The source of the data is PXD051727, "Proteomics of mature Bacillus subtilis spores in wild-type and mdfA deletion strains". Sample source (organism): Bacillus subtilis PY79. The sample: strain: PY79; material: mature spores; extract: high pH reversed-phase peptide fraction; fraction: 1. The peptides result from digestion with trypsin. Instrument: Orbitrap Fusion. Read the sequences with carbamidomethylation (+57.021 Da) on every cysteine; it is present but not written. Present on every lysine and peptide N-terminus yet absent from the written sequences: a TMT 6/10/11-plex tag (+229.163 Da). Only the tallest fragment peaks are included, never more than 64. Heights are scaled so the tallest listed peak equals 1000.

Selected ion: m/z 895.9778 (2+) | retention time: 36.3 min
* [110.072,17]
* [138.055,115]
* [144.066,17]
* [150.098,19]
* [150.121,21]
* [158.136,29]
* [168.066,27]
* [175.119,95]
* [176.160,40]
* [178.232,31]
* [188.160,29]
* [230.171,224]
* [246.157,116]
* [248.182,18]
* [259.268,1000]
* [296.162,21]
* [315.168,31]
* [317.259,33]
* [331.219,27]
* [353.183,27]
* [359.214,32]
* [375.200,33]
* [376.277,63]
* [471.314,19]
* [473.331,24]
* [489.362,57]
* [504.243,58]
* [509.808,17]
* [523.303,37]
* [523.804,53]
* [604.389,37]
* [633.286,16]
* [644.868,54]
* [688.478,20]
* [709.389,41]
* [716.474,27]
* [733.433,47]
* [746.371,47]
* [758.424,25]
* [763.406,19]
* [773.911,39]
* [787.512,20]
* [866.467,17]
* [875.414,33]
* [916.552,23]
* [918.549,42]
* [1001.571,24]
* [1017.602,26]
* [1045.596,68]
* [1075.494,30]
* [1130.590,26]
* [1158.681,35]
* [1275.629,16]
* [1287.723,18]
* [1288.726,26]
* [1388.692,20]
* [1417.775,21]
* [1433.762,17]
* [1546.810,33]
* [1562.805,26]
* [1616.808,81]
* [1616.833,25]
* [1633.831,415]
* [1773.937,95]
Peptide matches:
1) EKAEEIEEEAR 0.99
Formula: C70[13C]8H129N17[15N]2O28; Matched intensity: 27%; Cleavages seen: 10 of 10; Neutral mass: 1789.941 Da
Marked peaks: cleaved tag 230.17, y2 246.16, y1 175.12, b5 1045.60, y4 504.24, y6 746.37, b5^2 523.30, b6 1158.68, y3 375.20, y7 875.41, b1 359.21, y9 1075.49, b2 716.47, a1 331.22, b7 isotope 1288.73, a5 1017.60, b10 1616.83, b4 916.55, a2 688.48, b3 787.51, b7 1287.72, y5 633.29